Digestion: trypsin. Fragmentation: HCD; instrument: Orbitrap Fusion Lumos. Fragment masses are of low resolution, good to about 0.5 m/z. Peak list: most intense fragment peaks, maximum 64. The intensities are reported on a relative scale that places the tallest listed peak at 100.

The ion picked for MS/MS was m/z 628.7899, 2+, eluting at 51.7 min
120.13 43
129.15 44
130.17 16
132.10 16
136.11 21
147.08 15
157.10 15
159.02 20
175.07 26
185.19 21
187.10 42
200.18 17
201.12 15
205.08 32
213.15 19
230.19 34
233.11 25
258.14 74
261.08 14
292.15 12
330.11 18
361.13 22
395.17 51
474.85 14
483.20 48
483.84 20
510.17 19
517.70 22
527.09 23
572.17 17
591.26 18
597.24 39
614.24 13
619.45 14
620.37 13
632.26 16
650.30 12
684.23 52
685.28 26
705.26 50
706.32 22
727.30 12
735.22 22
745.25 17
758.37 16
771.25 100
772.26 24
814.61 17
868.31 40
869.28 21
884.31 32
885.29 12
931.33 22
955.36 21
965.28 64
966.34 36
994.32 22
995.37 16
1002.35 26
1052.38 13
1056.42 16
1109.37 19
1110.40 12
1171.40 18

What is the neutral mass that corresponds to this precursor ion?
A neutral mass of 1255.565 Da follows from (m/z − 1.00728) × 2.

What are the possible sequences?
FGSPYNTEWR
ID confidence: 99%

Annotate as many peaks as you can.
965.28 -> y7; 705.26 -> y5; 483.20 -> y7 2+; 187.10 -> b2-H2O; 868.31 -> y6; 966.34 -> y7 M+1; 205.08 -> b2; 175.07 -> y1; 361.13 -> y2; 706.32 -> y5 M+1; 869.28 -> y6 M+1; 136.11 -> Y immonium; 159.02 -> W immonium; 1109.37 -> y9; 591.26 -> y4; 157.10 -> y1-H2O; 1052.38 -> y8; 292.15 -> b3; 1110.40 -> y9 M+1

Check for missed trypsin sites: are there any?
No, none.

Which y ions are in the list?
y1, y2, y4, y5, y6, y7, y8 and y9.